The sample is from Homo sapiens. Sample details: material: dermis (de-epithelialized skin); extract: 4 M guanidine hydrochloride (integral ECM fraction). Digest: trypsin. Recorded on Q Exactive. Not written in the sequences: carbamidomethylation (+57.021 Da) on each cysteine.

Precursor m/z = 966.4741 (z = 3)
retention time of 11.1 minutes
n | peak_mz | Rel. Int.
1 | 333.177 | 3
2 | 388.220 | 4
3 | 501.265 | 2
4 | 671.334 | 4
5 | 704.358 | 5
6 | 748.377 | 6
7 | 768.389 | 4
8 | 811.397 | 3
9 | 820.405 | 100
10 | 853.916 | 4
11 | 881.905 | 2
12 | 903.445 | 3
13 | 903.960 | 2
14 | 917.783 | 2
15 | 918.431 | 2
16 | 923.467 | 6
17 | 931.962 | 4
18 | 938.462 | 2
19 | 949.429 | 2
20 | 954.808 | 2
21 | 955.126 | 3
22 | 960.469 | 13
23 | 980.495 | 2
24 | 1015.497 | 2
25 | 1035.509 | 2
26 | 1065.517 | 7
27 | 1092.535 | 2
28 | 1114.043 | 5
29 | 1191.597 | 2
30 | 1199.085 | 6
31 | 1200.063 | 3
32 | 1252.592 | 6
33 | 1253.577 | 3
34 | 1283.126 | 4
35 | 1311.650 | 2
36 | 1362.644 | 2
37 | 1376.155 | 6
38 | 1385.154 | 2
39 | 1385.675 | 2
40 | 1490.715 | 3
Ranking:
* EGGKGPRGETGPAGRP[+15.9949]GEVGPP[+15.9949]GPP[+15.9949]GPAGEK (about even)
Marked peaks: p-H2O+++ at 960.47, b23++ at 1065.52, b30++ at 1376.16, b26++ at 1199.09, y30+++ at 923.47, b24++ at 1114.04, b15++ at 704.36, y8 at 768.39, b18++ at 853.92, b20++ at 931.96, b28++ at 1283.13, y7 at 671.33, b19++ at 903.45, y3 at 333.18, y16 at 1490.72, y11 at 1035.51, y12 at 1092.54, y5 at 501.27, y10 at 938.46, y13 at 1191.60, y22++ at 1015.50, b29++ at 1311.65, b21++ at 980.50